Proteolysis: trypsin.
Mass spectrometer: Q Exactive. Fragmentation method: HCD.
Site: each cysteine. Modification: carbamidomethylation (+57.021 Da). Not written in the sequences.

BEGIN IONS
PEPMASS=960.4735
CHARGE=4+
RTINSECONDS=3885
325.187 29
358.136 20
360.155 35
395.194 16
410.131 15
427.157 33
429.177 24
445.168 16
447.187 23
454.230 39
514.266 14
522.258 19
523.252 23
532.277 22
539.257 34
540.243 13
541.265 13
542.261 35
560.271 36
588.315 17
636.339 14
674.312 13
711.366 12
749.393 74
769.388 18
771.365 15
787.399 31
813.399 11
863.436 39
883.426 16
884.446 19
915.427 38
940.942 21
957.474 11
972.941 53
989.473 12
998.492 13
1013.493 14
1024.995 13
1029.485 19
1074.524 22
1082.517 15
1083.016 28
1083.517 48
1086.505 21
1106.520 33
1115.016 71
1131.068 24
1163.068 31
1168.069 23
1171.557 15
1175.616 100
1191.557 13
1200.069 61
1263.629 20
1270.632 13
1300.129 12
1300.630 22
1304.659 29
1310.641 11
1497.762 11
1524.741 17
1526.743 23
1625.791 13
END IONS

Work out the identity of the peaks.
325.19,b3
360.16,internal PDF
447.19,internal PDFS
454.23,internal PNLE
539.26,y5
541.27,internal PNLES
560.27,internal PDFSL
588.32,y11 2+
674.31,b6
749.39,y7
769.39,b7-H2O
787.40,b7
813.40,y15 2+
863.44,y8
883.43,y17-CH4SO 2+
884.45,b8
915.43,y17 2+
940.94,y18-CH4SO 2+
972.94,y18 2+
998.49,b9
1029.49,y19 2+
1083.02,y21-CH4SO 2+
1083.52,y21-CH4SO 2+ M+1
1086.51,y20 2+
1115.02,y21 2+
1168.07,y23-CH4SO 2+
1171.56,y22 2+
1175.62,y11
1191.56,y23-NH3 2+
1200.07,y23 2+
1300.13,y25 2+
1300.63,y25 2+ M+1
1304.66,y12
1497.76,b14
1524.74,y14
1526.74,y29 2+
1625.79,y15

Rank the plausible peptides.
1) NLPDFSLPNLESLGLGNIDGM[+15.9949]TGYEPSKNPLGSYGR: almost certain

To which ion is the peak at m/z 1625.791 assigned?
m/z 1625.791 is labelled y15, which refers to the last 15 residues (TGYEPSKNPLGSYGR), charge 1+.

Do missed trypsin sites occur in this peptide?
Count: 1. Location: after K28.